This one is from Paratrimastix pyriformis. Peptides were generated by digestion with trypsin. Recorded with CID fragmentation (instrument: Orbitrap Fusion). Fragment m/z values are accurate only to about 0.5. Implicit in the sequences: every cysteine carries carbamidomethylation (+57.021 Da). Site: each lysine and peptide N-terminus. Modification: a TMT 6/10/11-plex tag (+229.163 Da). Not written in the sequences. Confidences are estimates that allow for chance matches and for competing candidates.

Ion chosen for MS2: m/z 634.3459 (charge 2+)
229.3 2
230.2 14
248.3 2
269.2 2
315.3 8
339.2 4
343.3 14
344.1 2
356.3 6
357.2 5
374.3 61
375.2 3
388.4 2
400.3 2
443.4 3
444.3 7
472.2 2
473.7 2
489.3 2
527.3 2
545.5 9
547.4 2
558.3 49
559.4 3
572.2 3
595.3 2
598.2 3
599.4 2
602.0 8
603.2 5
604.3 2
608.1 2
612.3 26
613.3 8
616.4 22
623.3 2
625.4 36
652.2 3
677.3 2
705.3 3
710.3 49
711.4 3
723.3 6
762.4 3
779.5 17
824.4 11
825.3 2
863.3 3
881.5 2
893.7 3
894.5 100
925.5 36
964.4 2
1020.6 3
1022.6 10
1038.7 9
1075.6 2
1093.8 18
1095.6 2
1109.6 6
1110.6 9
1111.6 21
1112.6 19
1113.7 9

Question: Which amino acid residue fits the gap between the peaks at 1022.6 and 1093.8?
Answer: The spacing comes out at 71.2. That corresponds to alanine (A), residue mass 71.0.

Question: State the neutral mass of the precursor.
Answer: 1266.677 Da, from (m/z − 1.00728) × 2.

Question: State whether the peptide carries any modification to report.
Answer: No reportable modification.

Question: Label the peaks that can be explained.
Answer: a1 315.3, b1 343.3, y3-18 356.3, y3 374.3, y3 isotope 375.2, b2 444.3, y4-17 472.2, b3 545.5, b4 616.4, p-18^2 625.4, y5 652.2, y6-18 705.3, b5 779.5, y7 824.4, y7 isotope 825.3, b6 894.5, y8 925.5, b7 1022.6, b8-18 1075.6, b8 1093.8

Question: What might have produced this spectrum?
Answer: LTTAYDQAR
Match probability: 0.99
Alternative assignments: none